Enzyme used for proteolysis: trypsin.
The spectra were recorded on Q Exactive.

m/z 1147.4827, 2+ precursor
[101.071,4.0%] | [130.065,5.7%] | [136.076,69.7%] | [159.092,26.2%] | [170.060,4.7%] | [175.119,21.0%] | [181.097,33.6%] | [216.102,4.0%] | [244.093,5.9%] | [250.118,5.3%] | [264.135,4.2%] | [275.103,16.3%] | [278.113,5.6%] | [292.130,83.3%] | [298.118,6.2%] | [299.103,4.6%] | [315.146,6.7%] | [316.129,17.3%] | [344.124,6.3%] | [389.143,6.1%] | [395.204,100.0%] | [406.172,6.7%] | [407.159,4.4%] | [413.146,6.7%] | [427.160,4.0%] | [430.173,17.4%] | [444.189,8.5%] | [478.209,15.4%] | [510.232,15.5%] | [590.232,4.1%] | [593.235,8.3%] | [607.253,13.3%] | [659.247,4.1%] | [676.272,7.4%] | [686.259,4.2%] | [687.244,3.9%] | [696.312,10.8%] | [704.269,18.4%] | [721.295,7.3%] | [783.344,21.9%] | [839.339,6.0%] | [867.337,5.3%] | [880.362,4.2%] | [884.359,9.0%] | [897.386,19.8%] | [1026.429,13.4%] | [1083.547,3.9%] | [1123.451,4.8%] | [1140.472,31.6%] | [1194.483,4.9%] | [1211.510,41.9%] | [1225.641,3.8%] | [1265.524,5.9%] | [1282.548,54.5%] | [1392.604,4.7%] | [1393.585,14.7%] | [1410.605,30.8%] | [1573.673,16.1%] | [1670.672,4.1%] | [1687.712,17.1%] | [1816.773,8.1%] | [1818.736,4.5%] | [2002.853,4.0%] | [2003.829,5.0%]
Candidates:
- YQWENYQAANENSWDGYR [99%]
Modifications: none
Chemical formula: C102H132N28O34
Calculated monoisotopic mass: 2292.9461 Da
Intensity explained: 86%
Cleavages seen: 15 of 17
Observed mass: 2292.951 Da
Order taken from the database: Y1-Q2, G16-Y17
What each peak is: 101.071 [immonium Q] | 136.076 [immonium Y] | 159.092 [immonium W] | 175.119 [y1] | 244.093 [EN internal] | 250.118 [NY-CO internal] | 264.135 [a2] | 275.103 [b2-NH3] | 278.113 [NY internal] | 292.130 [b2] | 298.118 [WE-H2O internal] | 315.146 [QW internal] | 316.129 [WE internal] | 389.143 [SWD internal] | 395.204 [y3] | 406.172 [NYQ internal] | 407.159 [ENY internal] | 430.173 [WEN internal] | 444.189 [QWE internal] | 478.209 [b3] | 510.232 [y4] | 593.235 [WENY internal] | 607.253 [b4] | 696.312 [y5] | 704.269 [b5-NH3] | 721.295 [b5] | 783.344 [y6] | 867.337 [b6-NH3] | 880.362 [y7-NH3] | 884.359 [b6] | 897.386 [y7] | 1026.429 [y8] | 1123.451 [y9-NH3] | 1140.472 [y9] | 1194.483 [y10-NH3] | 1211.510 [y10] | 1265.524 [y11-NH3] | 1282.548 [y11] | 1392.604 [y12-H2O] | 1393.585 [y12-NH3] | 1410.605 [y12] | 1573.673 [y13] | 1670.672 [y14-NH3] | 1687.712 [y14]